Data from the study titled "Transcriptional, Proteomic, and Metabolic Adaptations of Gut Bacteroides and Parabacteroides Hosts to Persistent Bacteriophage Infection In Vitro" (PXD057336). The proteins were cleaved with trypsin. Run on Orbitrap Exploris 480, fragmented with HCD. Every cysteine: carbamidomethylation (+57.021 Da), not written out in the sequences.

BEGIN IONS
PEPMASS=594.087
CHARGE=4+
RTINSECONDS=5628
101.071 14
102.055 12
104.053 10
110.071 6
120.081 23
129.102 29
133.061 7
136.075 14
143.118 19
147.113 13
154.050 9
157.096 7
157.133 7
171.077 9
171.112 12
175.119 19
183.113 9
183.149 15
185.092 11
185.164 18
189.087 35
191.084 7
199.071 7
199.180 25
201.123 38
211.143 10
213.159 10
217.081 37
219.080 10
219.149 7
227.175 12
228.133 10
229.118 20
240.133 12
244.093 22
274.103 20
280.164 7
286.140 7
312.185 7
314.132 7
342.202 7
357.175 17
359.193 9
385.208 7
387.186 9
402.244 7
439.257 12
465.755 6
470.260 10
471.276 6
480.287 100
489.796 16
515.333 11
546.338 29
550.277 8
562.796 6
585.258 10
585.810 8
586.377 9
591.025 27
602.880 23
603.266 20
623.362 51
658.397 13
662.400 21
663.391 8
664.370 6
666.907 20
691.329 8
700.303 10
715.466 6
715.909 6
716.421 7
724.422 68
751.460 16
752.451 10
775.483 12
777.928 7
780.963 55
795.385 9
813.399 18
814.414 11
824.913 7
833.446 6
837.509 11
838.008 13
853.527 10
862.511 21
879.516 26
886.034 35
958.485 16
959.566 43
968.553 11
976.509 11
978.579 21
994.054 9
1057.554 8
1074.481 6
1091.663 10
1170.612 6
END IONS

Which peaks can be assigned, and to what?
- 175.12: y1 +R
- 623.36: y5
- 312.19: y5++
- 751.46: y6 +K
- 879.52: y7 +Q
- 978.58: y8 +V
- 489.80: y8++
- 1091.66: y9 +L
- 546.34: y9++
- 602.88: y10++ +L
- 666.91: y11++ +Q
- 724.42: y12++ +D
- 780.96: y13++ +L
- 837.51: y14++ +L
- 886.03: y15++ +P
- 591.03: y15+++
- 217.08: b2 +SE
- 274.10: b3 +G
- 387.19: b4 +L
- 603.27: b6 +SE
- 813.40: b8 +PL
- 658.40: y11-NH3++
- 715.91: y12-NH3++
- 199.07: b2-H2O
- 585.26: b6-H2O
- 795.39: b8-H2O
- 189.09: a2
- 359.19: a4
- 143.12: internal GL-CO
- 171.11: internal GL
- 183.11: internal LS-H2O
- 183.15: internal PL-CO
- 185.16: internal LV-CO
- 199.18: internal LL-CO
- 201.12: internal LS
- 211.14: internal PL
- 213.16: internal LV
- 227.18: internal LL
- 228.13: internal VQ
- 229.12: internal LD
- 244.09: internal DQ
- 314.13: internal SEP
- 342.20: internal LLD
- 357.18: internal LDQ
- 439.26: internal PLLD
- 470.26: internal LLDQ
- 101.07: imm(Q)
- 102.06: imm(E)
- 110.07: imm(H)
- 838.01: y14++ M+1

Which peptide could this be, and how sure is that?
SEGLSEPLLDQLLVQKPLTHR
Probability correct: 0.99

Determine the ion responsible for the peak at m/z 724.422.
m/z 724.422 is due to y12++, that is, the last 12 residues (DQLLVQKPLTHR), charge 2+.

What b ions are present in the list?
b2, b3, b4, b6 and b8.

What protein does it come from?
Beta-galactosidase (bga_1, A0A6N2VLV2, Bacteroides intestinalis), residues 931 to 951 (other genes whose proteins hold it: 6).

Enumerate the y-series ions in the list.
y1, y5, y6, y7, y8, y9, y10, y11, y12, y13, y14 and y15.